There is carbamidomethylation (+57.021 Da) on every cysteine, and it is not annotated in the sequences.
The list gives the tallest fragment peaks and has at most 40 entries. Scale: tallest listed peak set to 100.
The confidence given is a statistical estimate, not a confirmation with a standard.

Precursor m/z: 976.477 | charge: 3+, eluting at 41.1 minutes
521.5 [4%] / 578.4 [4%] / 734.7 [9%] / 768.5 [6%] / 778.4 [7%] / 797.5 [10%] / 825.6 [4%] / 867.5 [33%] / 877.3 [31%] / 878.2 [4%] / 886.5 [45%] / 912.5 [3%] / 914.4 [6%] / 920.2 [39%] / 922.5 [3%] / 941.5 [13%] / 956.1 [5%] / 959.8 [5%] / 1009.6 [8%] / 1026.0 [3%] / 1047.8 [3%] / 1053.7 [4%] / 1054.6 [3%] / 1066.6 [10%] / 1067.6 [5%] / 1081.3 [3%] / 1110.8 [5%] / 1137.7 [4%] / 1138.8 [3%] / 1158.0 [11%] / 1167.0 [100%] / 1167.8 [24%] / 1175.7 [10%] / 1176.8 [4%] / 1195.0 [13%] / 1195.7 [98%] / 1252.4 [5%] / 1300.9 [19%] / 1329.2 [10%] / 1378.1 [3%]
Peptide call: GLTGPIGP[Oxidation]P[Oxidation]GP[Oxidation]AGAP[Oxidation]GDKGEAGPSGPP[Oxidation]GPTGAR (speculative); alternatively GLTGPIGP[Oxidation]P[Oxidation]GPAGAP[Oxidation]GDKGEAGP[Oxidation]SGPP[Oxidation]GPTGAR (speculative)
Measured neutral mass: 2926.409 Da
Identified fragments, assuming the first: 768.5 is y8; 825.6 is y9; 912.5 is y10; 1009.6 is y11; 1066.6 is y12; 1137.7 is y13; 1053.7 is y24^2+; 1167.0 is y26^2+; 778.4 is y26^3+; 1195.0 is y27^2+; 797.5 is y27^3+; 867.5 is y29^3+; 886.5 is y30^3+; 920.2 is y31^3+; 521.5 is b6-H2O; 578.4 is b7-H2O; 922.5 is b21-H2O^2+; 1158.0 is y26-H2O^2+ or y26-NH3^2+; 1067.6 is y12 isotope; 1138.8 is y13 isotope

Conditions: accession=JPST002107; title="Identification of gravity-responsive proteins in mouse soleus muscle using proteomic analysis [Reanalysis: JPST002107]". Species sampled: Mus musculus. Experimental condition: strain: C57BL/6J; material: soleus muscle; treatment: hindlimb unloading. The protease used was trypsin. The data come from LTQ Orbitrap Elite. Low-resolution MS/MS; allow 0.5 m/z on fragment masses.